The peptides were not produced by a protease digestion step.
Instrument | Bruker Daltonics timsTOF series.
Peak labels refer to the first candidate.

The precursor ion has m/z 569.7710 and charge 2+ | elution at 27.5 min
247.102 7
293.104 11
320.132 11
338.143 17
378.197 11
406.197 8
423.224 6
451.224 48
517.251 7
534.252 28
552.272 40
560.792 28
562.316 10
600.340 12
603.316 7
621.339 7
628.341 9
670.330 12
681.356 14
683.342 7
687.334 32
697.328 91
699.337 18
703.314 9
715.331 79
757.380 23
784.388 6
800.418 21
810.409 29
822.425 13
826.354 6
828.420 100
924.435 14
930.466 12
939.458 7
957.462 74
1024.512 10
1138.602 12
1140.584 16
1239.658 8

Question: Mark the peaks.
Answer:
mz,ion
320.13,b3-H2O
338.14,b3
378.20,internal LTY
406.20,y3-H2O
451.22,b4
534.25,y8^2
552.27,b5
687.33,a6
697.33,b6-H2O
715.33,b6
800.42,a7
810.41,b7-H2O
828.42,b7
939.46,b8-H2O
957.46,b8

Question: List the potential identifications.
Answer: AEHLTYLEY (0.99)

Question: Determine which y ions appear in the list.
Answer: y8.

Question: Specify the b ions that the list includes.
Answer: b3, b4, b5, b6, b7 and b8.

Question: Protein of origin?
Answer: RAS guanyl-releasing protein 2 (RASGRP2, Q7LDG7), residues 159 to 167.

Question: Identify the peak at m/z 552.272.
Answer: For m/z 552.272, the assignment is b5: the first 5 residues (AEHLT), charge 1+.